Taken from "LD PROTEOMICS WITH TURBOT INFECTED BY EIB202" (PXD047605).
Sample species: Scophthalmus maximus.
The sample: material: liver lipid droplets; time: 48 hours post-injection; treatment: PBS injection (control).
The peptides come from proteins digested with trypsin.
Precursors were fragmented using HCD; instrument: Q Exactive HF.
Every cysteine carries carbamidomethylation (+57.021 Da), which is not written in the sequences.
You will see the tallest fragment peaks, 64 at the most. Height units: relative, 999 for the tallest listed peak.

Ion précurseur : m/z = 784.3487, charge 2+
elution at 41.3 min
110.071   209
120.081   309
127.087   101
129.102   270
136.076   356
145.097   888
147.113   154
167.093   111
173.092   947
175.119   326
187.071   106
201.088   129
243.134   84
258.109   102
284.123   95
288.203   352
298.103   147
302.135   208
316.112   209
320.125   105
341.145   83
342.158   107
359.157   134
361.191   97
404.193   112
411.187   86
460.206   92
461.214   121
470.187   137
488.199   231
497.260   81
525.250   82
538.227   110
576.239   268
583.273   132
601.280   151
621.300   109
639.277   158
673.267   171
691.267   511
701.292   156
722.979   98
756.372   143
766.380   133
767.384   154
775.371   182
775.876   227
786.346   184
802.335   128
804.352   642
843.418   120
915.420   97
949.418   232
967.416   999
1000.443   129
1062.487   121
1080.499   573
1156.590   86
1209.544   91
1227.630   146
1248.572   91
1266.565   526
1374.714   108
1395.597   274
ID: TAEGELYIDDGHTF
Estimated probability: 99%
Precursor mass error: -0.6 ppm
Precursor neutral mass: 1566.683 Da
Order not shown by the fragments: T1-A2, H12-F14
Fragment assignments:
  404.193 y3
  461.214 y4
  576.239 y5
  691.267 y6
  804.352 y7
  967.416 y8
  1080.499 y9
  1209.544 y10
  1266.565 y11
  1395.597 y12
  173.092 b2
  302.135 b3
  359.157 b4
  488.199 b5
  601.280 b6
  786.346 y7-18
  1062.487 y9-18
  284.123 b3-18
  341.145 b4-18
  470.187 b5-18
  583.273 b6-18
  145.097 a2
  460.206 a5
  187.071 EG internal
  201.088 AE internal
  243.134 EL internal
  258.109 AEG internal
  298.103 EGE-18 internal
  316.112 EGE internal
  110.071 immonium H
  120.081 immonium F
  136.076 immonium Y